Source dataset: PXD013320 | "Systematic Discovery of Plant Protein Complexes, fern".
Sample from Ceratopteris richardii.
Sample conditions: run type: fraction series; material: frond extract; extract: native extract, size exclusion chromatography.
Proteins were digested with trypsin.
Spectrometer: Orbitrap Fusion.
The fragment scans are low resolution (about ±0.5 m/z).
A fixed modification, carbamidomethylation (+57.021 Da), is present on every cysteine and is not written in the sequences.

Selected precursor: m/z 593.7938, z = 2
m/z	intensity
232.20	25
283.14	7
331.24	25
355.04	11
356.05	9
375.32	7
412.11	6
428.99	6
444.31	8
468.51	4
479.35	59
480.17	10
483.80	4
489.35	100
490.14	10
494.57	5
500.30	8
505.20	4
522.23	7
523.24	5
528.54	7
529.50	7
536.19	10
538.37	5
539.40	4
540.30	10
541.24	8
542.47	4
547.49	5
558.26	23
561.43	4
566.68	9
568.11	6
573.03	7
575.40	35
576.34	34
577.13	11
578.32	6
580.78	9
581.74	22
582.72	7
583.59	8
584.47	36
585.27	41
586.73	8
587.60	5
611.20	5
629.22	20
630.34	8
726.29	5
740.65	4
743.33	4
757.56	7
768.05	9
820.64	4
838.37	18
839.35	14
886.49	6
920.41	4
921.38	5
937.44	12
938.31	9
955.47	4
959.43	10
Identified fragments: 232.20 = y2, 331.24 = y3, 444.31 = y4, 757.56 = y7, 886.49 = y8, 743.33 = b7, 955.47 = b9, 283.14 = b3-H2O, 412.11 = b4-H2O, 611.20 = b6-H2O, 726.29 = b7-NH3, 838.37 = b8-H2O, 937.44 = b9-H2O, 540.30 = b5-H2O or y5-H2O, 558.26 = b5 or y5, 629.22 = b6 or y6, 585.27 = p-H2O++, 938.31 = b9-H2O M+1
Top candidate: EGNEQANIVGR
Estimated probability: 0.99
Also possible: nothing close
Monoisotopic mass: 1185.5738 Da
Precursor error: -0.6 ppm
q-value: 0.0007
Protein: Thioredoxin domain-containing protein (KP509_29G044400, A0A8T2R8X8)
Protein positions: 220-230
Taxon: Ceratopteris richardii